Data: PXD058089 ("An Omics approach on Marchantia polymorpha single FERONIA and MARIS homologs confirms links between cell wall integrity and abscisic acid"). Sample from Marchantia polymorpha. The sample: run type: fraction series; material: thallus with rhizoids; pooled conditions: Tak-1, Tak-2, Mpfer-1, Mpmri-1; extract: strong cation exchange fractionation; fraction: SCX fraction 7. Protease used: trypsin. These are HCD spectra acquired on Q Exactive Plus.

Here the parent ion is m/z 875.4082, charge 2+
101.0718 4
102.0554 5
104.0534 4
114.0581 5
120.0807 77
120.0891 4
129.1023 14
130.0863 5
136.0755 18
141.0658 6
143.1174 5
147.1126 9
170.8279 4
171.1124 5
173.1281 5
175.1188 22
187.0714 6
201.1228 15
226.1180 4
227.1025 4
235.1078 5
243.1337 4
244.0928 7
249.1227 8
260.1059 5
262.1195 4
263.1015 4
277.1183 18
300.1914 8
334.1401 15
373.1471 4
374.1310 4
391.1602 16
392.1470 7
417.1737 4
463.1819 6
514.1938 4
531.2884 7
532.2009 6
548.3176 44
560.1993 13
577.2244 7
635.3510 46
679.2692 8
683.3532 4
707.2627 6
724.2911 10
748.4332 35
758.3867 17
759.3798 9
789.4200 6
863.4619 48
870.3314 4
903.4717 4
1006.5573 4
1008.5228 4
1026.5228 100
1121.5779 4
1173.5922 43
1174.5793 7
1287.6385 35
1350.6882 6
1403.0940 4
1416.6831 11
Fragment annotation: {"175.1188": "y1+ +R", "548.3176": "y4+ +PYL", "635.3510": "y5+ +S", "748.4332": "y6+ +L", "863.4619": "y7+ +D", "1026.5228": "y8+ +Y", "1173.5922": "y9+ +F", "1287.6385": "y10+ +N", "1416.6831": "y11+ +E", "187.0714": "b2+ +AD", "334.1401": "b3+ +F", "463.1819": "b4+ +E", "577.2244": "b5+ +N", "724.2911": "b6+ +F", "531.2884": "y4-NH3+", "1008.5228": "y8-H2O+", "560.1993": "b5-NH3+", "707.2627": "b6-NH3+", "870.3314": "b7-NH3+", "173.1281": "internal LS-CO", "201.1228": "internal LS", "235.1078": "internal DF-CO", "244.0928": "internal EN", "249.1227": "internal FE-CO", "262.1195": "internal NF", "263.1015": "internal DF", "277.1183": "internal FE", "373.1471": "internal FEN-H2O", "391.1602": "internal FEN", "392.1470": "internal DFE", "102.0554": "E immonium", "120.0807": "F immonium", "136.0755": "Y immonium"}
Rank 1: ADFENFYDLSPYLR (prob. 99%)
Molecular formula: C82H112N18O25; Calculated monoisotopic mass: 1748.8046 Da; Precursor error: -1.6 ppm; Backbone bonds with an ion: 10 of 13; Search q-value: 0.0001; Order not shown by the fragments: A1-D2, P11-L13